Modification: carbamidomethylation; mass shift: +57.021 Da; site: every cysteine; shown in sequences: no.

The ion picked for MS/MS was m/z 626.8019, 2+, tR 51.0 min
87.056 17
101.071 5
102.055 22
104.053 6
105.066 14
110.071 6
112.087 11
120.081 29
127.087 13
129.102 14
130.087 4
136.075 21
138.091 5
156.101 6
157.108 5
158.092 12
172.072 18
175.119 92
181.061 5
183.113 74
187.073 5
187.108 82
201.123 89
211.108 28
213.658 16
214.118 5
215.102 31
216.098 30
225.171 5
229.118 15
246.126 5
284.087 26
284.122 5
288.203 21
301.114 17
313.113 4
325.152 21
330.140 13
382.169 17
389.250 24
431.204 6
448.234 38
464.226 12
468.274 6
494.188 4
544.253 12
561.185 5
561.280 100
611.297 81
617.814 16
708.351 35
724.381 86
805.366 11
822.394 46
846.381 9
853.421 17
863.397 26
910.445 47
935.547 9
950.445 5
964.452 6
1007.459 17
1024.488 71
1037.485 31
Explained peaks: 175.119 = y1, 288.203 = y2, 448.234 = y3, 611.297 = y4, 724.381 = y5, 853.421 = y6, 910.445 = y7, 1024.488 = y8, 229.118 = b2, 805.366 = b7, 157.108 = y1-H2O, 158.092 = y1-NH3, 431.204 = y3-NH3, 1007.459 = y8-NH3, 211.108 = b2-H2O, 325.152 = b3-H2O, 382.169 = b4-H2O, 102.055 = a1, 201.123 = a2, 172.072 = int(NG), 187.073 = int(GE), 214.118 = int(VN), 301.114 = int(NGE), 87.056 = Imm-N, 112.087 = Imm-R-NH3, 136.075 = Imm-Y
Putative IDs:
#1 EVNGELYCLR | almost certain
Modifications: only the fixed ones | Elemental formula: C53H85N15O18S | Precursor error: -2.0 ppm | Backbone bonds with an ion: 8 of 9 | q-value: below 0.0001 | Protein: LIM zinc-binding domain-containing protein (DPMN_151155, A0A9D4J712) | Precursor neutral mass: 1251.589 Da

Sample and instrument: This sample is of Dreissena polymorpha origin. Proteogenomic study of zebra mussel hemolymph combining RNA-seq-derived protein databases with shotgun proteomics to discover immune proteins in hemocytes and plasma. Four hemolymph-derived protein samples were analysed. Proteins run briefly into SDS-PAGE, excised as a single band, trypsin digested; peptides analysed by LC-MS/MS on a Q Exactive HF. Digestion: trypsin.